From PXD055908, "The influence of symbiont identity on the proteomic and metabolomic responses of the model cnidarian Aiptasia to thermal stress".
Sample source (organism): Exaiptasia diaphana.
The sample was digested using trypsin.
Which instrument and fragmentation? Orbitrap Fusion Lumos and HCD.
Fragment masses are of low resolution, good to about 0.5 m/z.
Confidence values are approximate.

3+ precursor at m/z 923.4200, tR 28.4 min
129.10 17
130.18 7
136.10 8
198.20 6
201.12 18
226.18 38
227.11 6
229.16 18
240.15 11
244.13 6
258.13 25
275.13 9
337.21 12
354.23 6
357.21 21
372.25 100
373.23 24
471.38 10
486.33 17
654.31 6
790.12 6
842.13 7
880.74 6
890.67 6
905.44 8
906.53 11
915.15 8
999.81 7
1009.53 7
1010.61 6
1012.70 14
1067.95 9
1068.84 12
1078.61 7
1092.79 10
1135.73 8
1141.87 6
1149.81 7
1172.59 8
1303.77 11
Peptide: VEQEVSVKDNDDHTYSC[Carbamidomethyl]QYVPQK
Est. probability: 99%
Molecular formula: C117H178N32O44S; Calculated mass: 2767.2395 Da; Explained intensity: 70%; Bond coverage: 12 of 22; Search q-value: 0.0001; Source protein: Calponin-homology (CH) domain-containing protein (A0A913WYH0); Species: Exaiptasia diaphana; Observed mass: 2767.238 Da; Order taken from the database: S6-V7, K8-T14, S16-Q18, Q22-K23
Fragment ions: 129.10 = y1-H2O | 136.10 = immonium Y | 201.12 = a2 | 229.16 = b2 | 258.13 = y2-NH3 | 275.13 = y2 | 354.23 = y3-H2O | 357.21 = b3 | 372.25 = y3 | 373.23 = y3 iso1 | 471.38 = y4 | 486.33 = b4 | 654.31 = b6-H2O | 790.12 = b14-H2O^2 | 880.74 = b15^2 | 890.67 = y22^3 | 905.44 = y7-NH3 | 915.15 = b16-H2O^2 | 999.81 = y16^2 | 1009.53 = y8 | 1067.95 = b18^2 | 1092.79 = y18^2 | 1141.87 = y19^2 | 1149.81 = b19^2 | 1172.59 = y9